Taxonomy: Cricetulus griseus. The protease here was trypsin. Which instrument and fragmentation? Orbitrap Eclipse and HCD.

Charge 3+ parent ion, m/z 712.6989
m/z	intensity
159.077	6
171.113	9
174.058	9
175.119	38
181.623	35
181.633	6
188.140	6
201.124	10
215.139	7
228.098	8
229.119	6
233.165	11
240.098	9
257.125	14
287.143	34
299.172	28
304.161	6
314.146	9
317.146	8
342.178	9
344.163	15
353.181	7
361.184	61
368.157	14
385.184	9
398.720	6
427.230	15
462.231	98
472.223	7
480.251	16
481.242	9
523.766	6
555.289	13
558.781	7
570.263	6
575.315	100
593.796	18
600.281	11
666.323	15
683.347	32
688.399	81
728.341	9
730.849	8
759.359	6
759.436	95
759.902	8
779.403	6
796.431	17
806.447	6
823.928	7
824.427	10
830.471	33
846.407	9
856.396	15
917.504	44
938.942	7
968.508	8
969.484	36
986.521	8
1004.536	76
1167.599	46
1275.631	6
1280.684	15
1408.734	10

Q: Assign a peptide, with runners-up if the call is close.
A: (ac)-MLGQQQQLYSSAALLTGER, confident

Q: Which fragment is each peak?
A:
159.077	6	internal SA
171.113	9	internal LG
174.058	9	b1
175.119	38	y1
181.623	35	unknown
181.633	6	unknown
188.140	6	unknown
201.124	10	unknown
215.139	7	internal LT
228.098	8	unknown
229.119	6	unknown
233.165	11	unknown
240.098	9	unknown
257.125	14	internal QQ
287.143	34	b2
299.172	28	internal LGQ
304.161	6	y2
314.146	9	internal GQQ
317.146	8	internal SSAA
342.178	9	unknown
344.163	15	b3
353.181	7	unknown
361.184	61	y3
368.157	14	unknown
385.184	9	internal QQQ
398.720	6	unknown
427.230	15	internal LGQQ
462.231	98	y4
472.223	7	b4
480.251	16	unknown
481.242	9	unknown
523.766	6	unknown
555.289	13	unknown
558.781	7	unknown
570.263	6	unknown
575.315	100	y5
593.796	18	unknown
600.281	11	b5
666.323	15	unknown
683.347	32	unknown
688.399	81	y6
728.341	9	b6
730.849	8	unknown
759.359	6	unknown
759.436	95	y7
759.902	8	y14-H2O++
779.403	6	unknown
796.431	17	unknown
806.447	6	unknown
823.928	7	y15-H2O++
824.427	10	y15-NH3++
830.471	33	y8
846.407	9	unknown
856.396	15	b7
917.504	44	y9
938.942	7	unknown
968.508	8	unknown
969.484	36	b8
986.521	8	y10-H2O
1004.536	76	y10
1167.599	46	y11
1275.631	6	unknown
1280.684	15	y12
1408.734	10	y13

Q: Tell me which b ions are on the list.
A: b1, b2, b3, b4, b5, b6, b7 and b8.

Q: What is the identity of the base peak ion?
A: The peak at m/z 575.315 comes from y5, that is, the last 5 residues (LTGER), charge 1+.

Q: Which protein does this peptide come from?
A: Inhibitor of growth protein (Ing2, A0A3L7IIQ8), residues 1 to 19.

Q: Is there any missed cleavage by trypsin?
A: None present.